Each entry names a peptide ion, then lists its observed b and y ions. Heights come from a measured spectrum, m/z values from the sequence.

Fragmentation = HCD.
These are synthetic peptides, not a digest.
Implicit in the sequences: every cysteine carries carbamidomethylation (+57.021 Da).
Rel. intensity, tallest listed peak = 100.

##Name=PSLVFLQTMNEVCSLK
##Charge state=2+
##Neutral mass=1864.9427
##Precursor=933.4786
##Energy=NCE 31
Ion m/z | INTENSITY | Annotation
:--- | :--- | :---
298.176 | 100 | b3
397.245 | 56 | b4
1081.502 | 52 | y9
1209.560 | 43 | y10
1469.713 | 43 | y12
1322.644 | 41 | y11
507.260 | 40 | y4
185.092 | 34 | b2
544.313 | 30 | b5
980.454 | 26 | y8
849.413 | 24 | y7
606.328 | 20 | y5
657.397 | 15 | b6
347.229 | 11 | y3
735.371 | 11 | y6
1568.781 | 9 | y13
147.113 | 7 | y1
785.456 | 7 | b7
260.197 | 5 | y2
886.503 | 3 | b8
1260.629 | 3 | b11
1681.865 | 2 | y14

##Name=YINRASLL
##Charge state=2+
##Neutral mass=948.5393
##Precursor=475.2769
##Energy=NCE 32
Ion m/z | INTENSITY | Annotation
:--- | :--- | :---
673.399 | 100 | y6
705.368 | 50 | b6
786.483 | 33 | y7
132.102 | 29 | y1
818.452 | 24 | b7
547.299 | 9 | b4
245.186 | 8 | y2
277.155 | 6 | b2
559.356 | 4 | y5
618.336 | 4 | b5
353.188 | 2 | b6++
391.198 | 1 | b3

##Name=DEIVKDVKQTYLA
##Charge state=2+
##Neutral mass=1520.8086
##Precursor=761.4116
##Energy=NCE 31
Ion m/z | INTENSITY | Annotation
:--- | :--- | :---
1065.594 | 100 | y9
937.499 | 73 | y8
457.229 | 72 | b4
358.161 | 71 | b3
467.250 | 65 | y4
1164.662 | 51 | y10
585.324 | 32 | b5
822.472 | 32 | y7
723.404 | 26 | y6
245.077 | 23 | b2
90.055 | 22 | y1
700.351 | 13 | b6
595.309 | 12 | y5
1055.573 | 12 | b9
582.835 | 11 | y10++
799.420 | 10 | b7
1277.746 | 10 | y11
533.301 | 9 | y9++
639.377 | 8 | y11++
1156.621 | 8 | b10
469.253 | 6 | y8++
703.898 | 6 | y12++
203.139 | 4 | y2
660.346 | 3 | b11++
716.888 | 3 | b12++
578.814 | 2 | b10++
1319.684 | 1 | b11

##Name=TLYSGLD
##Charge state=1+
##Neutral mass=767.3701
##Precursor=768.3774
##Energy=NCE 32
Ion m/z | INTENSITY | Annotation
:--- | :--- | :---
215.139 | 100 | b2
378.202 | 21 | b3
247.129 | 20 | y2
391.182 | 20 | y4
554.246 | 16 | y5
522.256 | 11 | b5
304.150 | 10 | y3
465.234 | 7 | b4
635.340 | 6 | b6

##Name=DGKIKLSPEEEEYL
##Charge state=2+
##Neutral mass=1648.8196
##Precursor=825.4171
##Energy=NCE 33
Ion m/z | INTENSITY | Annotation
:--- | :--- | :---
295.165 | 100 | y2
414.235 | 59 | b4
678.338 | 59 | b12++
742.446 | 50 | b7
613.817 | 49 | b11++
301.151 | 32 | b3
655.414 | 31 | b6
549.295 | 30 | b10++
1355.669 | 30 | b12
132.102 | 22 | y1
1226.626 | 19 | b11
1097.584 | 16 | b10
542.330 | 14 | b5
968.541 | 13 | b9
484.774 | 10 | b9++
908.388 | 10 | y7
759.870 | 9 | b13++
1236.599 | 5 | y10
424.208 | 3 | y3
839.499 | 3 | b8
173.056 | 2 | b2
420.253 | 2 | b8++
1349.683 | 2 | y11

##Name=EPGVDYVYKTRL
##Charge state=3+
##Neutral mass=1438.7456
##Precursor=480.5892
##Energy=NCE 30
Ion m/z | INTENSITY | Annotation
:--- | :--- | :---
529.287 | 100 | y8++
607.332 | 96 | y10++
680.409 | 53 | y5
471.774 | 34 | y7++
517.346 | 20 | y4
779.477 | 19 | y6
132.102 | 13 | y1
389.251 | 13 | y3
390.242 | 13 | y6++
578.822 | 9 | y9++
1057.568 | 8 | y8
340.708 | 7 | y5++
942.541 | 4 | y7
655.859 | 3 | y11++
288.203 | 2 | y2

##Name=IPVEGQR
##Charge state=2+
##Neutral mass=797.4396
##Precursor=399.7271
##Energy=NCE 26
Ion m/z | INTENSITY | Annotation
:--- | :--- | :---
343.185 | 100 | y6++
685.363 | 29 | y6
489.242 | 26 | y4
588.310 | 26 | y5
360.199 | 7 | y3
211.144 | 5 | b2
175.119 | 1 | y1

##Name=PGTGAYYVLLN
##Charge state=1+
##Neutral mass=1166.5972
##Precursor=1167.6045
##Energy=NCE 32
Ion m/z | INTENSITY | Annotation
:--- | :--- | :---
809.383 | 100 | b8
710.314 | 86 | b7
547.251 | 77 | b6
384.188 | 67 | b5
922.467 | 55 | b9
313.151 | 14 | b4
256.129 | 13 | b3
1035.551 | 11 | b10
246.145 | 8 | y2

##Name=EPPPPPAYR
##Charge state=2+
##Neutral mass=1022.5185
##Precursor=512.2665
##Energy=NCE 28
Ion m/z | INTENSITY | Annotation
:--- | :--- | :---
399.219 | 100 | y7++
797.430 | 63 | y7
700.378 | 42 | y6
603.325 | 31 | y5
350.692 | 27 | y6++
302.166 | 12 | y5++
506.272 | 7 | y4
227.103 | 6 | b2
447.745 | 6 | y8++
324.155 | 2 | b3

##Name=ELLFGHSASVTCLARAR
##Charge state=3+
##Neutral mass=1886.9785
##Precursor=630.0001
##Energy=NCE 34
Ion m/z | INTENSITY | Annotation
:--- | :--- | :---
693.357 | 100 | y13++
766.891 | 92 | y14++
596.317 | 60 | y11++
243.134 | 46 | b2
823.433 | 39 | y15++
664.846 | 30 | y12++
552.801 | 19 | y10++
175.119 | 12 | y1
356.218 | 8 | b3
517.282 | 8 | y9++
246.156 | 3 | y2
847.457 | 3 | y7
473.294 | 2 | y4
746.409 | 2 | y6
946.525 | 2 | y8
1033.557 | 2 | y9
1104.594 | 2 | y10
1191.626 | 2 | y11
424.232 | 1 | y7++
697.367 | 1 | b6

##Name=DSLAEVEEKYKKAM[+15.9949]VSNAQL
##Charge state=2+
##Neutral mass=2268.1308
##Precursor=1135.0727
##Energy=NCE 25
Ion m/z | INTENSITY | Annotation
:--- | :--- | :---
1069.525 | 100 | b19++
1005.496 | 61 | b18++
1077.559 | 39 | y19++
969.977 | 29 | b17++
977.508 | 29 | y9
869.440 | 20 | b15++
1105.603 | 15 | y10
516.230 | 12 | b5
849.413 | 12 | y8
877.461 | 12 | y15++
1164.542 | 12 | b10
1268.667 | 12 | y11
532.273 | 10 | y5
615.298 | 10 | b6
744.341 | 10 | b7
873.384 | 10 | b8
1292.637 | 10 | b11
387.187 | 7 | b4
778.376 | 7 | y7
912.956 | 7 | b16++
941.983 | 7 | y16++
1420.732 | 7 | b12
260.160 | 5 | y2
445.241 | 5 | y4
631.341 | 5 | y6
1001.479 | 5 | b9
1034.043 | 5 | y18++
1396.762 | 5 | y12
316.150 | 2 | b3
1491.769 | 2 | b13

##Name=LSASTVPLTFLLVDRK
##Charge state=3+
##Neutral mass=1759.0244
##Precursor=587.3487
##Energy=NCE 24
Ion m/z | INTENSITY | Annotation
:--- | :--- | :---
780.461 | 100 | y14++
823.977 | 53 | y15++
744.943 | 50 | y13++
201.123 | 45 | b2
601.369 | 43 | y10++
701.427 | 24 | y12++
650.903 | 15 | y11++
1201.730 | 12 | y10
359.193 | 7 | b4
303.214 | 6 | y2
517.309 | 3 | y4
630.393 | 3 | y5
272.160 | 2 | b3
418.241 | 2 | y3
559.309 | 2 | b6
743.477 | 2 | y6
890.546 | 1 | y7

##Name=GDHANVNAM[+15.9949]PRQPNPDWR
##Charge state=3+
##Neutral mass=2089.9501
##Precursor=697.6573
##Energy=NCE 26
Ion m/z | INTENSITY | Annotation
:--- | :--- | :---
361.198 | 100 | y2
865.887 | 76 | b16++
891.429 | 73 | y15++
855.910 | 66 | y14++
310.115 | 35 | b3
749.354 | 32 | y12++
381.152 | 23 | b4
798.889 | 22 | y13++
594.263 | 12 | b6
495.195 | 10 | b5
583.297 | 9 | y9++
759.847 | 6 | b14++
175.119 | 4 | y1
656.814 | 4 | y10++
779.343 | 4 | b8
1307.591 | 4 | b12
784.374 | 2 | y6
926.378 | 2 | b9

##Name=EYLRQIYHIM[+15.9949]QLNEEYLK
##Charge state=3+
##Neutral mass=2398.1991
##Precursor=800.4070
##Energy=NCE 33
Ion m/z | INTENSITY | Annotation
:--- | :--- | :---
552.285 | 100 | b8++
966.504 | 94 | b7
147.113 | 62 | y1
988.980 | 61 | b15++
803.441 | 47 | b6
260.197 | 44 | y2
1103.563 | 42 | b8
746.374 | 39 | b11++
924.459 | 39 | b14++
859.938 | 30 | b13++
682.345 | 27 | b10++
608.827 | 26 | b9++
795.388 | 26 | y6
802.916 | 26 | b12++
423.260 | 23 | y3
1216.647 | 21 | b9
1070.512 | 20 | b16++
1183.566 | 18 | y9
908.472 | 17 | y7
1036.531 | 14 | y8
690.357 | 11 | b5
717.358 | 9 | y11++
562.298 | 8 | b4
681.345 | 8 | y5
293.113 | 6 | b2
402.224 | 5 | b6++
1296.650 | 5 | y10
483.756 | 3 | b7++
648.829 | 3 | y10++
798.890 | 3 | y12++
1127.054 | 3 | b17++
1363.683 | 2 | b10